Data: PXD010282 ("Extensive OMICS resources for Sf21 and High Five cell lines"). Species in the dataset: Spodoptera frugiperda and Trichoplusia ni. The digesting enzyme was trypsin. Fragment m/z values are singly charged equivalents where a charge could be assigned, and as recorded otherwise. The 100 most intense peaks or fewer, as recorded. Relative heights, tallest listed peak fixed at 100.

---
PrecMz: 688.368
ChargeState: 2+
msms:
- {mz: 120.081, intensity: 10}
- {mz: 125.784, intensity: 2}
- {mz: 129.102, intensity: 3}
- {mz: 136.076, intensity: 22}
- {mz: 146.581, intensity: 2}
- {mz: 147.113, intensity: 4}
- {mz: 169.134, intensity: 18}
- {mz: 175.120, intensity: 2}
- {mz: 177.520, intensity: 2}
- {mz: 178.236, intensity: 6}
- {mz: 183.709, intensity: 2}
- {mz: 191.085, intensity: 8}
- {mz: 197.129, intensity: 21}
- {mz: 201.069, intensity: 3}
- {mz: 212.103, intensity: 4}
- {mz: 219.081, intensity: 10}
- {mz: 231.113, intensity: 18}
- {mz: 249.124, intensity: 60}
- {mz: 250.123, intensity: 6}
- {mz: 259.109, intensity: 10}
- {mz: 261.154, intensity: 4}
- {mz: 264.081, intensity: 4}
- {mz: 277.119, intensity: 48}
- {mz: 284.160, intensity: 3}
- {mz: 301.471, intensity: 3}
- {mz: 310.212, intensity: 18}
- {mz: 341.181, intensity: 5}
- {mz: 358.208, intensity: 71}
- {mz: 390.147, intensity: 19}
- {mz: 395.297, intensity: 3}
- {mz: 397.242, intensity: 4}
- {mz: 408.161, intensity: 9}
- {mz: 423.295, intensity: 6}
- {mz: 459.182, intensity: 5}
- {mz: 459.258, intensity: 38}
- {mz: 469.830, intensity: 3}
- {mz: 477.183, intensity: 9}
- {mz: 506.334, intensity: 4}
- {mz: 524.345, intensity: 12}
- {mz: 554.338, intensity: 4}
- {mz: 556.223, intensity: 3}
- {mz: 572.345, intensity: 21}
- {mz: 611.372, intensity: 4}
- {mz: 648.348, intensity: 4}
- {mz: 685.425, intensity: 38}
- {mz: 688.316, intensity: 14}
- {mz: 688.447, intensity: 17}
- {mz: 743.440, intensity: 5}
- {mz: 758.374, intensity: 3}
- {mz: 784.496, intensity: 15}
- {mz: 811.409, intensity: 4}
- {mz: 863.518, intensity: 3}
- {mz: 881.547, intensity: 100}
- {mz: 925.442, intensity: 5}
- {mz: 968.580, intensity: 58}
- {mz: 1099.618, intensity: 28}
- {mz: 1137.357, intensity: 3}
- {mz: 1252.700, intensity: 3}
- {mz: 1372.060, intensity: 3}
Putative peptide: EFMSPVILTPNK
Reliability: 0.99
Lower-ranked matches: none
Elemental formula: C63H102N14O18S
Matched intensity: 81%
Bond coverage: 10 of 11
Residues the ladder does not order: E1-F2
Assignments: immonium F (120.081), y1-H2O (129.102), y1 (147.113), int PV-CO (169.134), int MS-CO (191.085), int PV (197.129), int MS-H2O (201.069), int PN (212.103), int MS (219.081), a2 (249.124), b2-H2O (259.109), y2 (261.154), b2 (277.119), int SPV (284.160), int PVI (310.212), y3-NH3 (341.181), y3 (358.208), b3-H2O (390.147), int SPVI (397.242), b3 (408.161), int PVIL (423.295), y4 (459.258), b4-H2O (477.183), int PVILT (524.345), y5-H2O (554.338), y5 (572.345), y6 (685.425), y7 (784.496), y8 (881.547), y9 (968.580), y10 (1099.618)